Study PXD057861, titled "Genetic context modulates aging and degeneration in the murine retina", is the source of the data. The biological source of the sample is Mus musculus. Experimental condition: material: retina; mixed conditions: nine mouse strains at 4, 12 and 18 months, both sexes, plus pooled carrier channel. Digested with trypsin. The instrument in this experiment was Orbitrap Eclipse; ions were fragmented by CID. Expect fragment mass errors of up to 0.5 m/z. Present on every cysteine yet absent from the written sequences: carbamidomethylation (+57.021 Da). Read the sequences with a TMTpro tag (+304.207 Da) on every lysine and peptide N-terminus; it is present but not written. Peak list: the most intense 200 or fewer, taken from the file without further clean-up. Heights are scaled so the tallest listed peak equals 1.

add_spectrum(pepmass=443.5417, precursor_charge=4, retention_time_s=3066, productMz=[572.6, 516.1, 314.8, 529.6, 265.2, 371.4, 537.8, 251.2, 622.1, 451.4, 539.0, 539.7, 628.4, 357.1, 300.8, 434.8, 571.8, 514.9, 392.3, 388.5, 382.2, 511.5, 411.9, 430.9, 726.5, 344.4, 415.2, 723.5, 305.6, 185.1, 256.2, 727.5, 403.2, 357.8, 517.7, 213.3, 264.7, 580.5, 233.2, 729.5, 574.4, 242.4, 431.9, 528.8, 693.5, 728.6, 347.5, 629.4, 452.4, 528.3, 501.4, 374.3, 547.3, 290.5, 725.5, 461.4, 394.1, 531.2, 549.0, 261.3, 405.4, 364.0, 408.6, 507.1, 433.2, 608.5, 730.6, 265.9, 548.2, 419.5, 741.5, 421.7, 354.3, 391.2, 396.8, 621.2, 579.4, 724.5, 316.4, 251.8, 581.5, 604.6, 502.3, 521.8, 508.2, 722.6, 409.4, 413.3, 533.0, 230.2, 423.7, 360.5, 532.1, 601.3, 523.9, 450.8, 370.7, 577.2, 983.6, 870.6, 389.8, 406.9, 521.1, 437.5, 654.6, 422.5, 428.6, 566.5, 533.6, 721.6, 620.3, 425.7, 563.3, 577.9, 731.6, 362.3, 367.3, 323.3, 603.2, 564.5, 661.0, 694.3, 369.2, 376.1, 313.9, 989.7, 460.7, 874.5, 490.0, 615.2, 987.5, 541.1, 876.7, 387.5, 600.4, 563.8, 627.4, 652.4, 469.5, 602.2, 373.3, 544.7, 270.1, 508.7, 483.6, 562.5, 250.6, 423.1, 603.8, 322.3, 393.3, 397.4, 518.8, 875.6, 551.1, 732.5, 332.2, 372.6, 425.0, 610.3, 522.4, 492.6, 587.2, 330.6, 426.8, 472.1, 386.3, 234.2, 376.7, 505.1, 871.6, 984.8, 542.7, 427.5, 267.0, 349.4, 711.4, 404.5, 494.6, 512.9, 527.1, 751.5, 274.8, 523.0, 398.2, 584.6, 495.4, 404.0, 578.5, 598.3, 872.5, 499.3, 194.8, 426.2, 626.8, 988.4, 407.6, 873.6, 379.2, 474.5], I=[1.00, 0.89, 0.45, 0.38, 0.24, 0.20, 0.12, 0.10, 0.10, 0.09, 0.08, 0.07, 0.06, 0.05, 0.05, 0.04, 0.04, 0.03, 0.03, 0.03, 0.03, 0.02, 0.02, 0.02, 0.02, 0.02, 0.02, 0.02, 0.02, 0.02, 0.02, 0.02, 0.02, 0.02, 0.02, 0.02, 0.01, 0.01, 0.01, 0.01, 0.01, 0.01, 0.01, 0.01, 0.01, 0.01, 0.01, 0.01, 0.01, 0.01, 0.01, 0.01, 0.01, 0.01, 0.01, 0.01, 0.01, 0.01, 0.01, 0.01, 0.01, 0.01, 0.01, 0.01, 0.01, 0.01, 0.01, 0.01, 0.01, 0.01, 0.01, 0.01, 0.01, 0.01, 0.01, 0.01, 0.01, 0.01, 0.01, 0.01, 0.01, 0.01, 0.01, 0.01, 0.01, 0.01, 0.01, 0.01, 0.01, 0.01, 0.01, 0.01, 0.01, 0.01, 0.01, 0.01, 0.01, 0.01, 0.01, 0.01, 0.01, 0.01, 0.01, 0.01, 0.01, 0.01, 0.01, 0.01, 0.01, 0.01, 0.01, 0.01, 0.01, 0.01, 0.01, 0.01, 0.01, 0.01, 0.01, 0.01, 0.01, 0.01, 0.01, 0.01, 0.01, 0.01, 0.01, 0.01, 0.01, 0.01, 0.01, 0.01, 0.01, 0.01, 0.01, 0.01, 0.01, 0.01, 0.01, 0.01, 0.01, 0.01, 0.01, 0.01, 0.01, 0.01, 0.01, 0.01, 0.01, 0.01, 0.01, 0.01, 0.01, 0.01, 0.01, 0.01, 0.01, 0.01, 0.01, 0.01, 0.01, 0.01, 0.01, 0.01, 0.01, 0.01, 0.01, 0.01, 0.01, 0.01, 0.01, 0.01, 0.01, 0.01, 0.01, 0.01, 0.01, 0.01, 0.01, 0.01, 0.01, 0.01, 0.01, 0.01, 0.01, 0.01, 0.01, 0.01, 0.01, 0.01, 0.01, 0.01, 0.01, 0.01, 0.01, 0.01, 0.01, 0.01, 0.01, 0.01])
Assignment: SHVIFKK (prob. 95%)
Elemental formula: C65[13C]21H142N14[15N]6O18
Calculated mass: 1770.1338 Da
Precursor error: +2.2 ppm
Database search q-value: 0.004
Neutral mass: 1770.138 Da
Identified fragments: 265.2 is b2 2+; 314.8 is b3 2+; 371.4 is b4 2+; 382.2 is y4 3+; 392.3 is b1; 393.3 is b1 isotope; 415.2 is y5 3+; 451.4 is y1; 452.4 is y1 isotope; 516.1 is y3 2+; 529.6 is b2; 572.6 is y4 2+; 622.1 is y5 2+; 628.4 is b3; 629.4 is b3 isotope; 723.5 is b4-H2O; 724.5 is b4-H2O isotope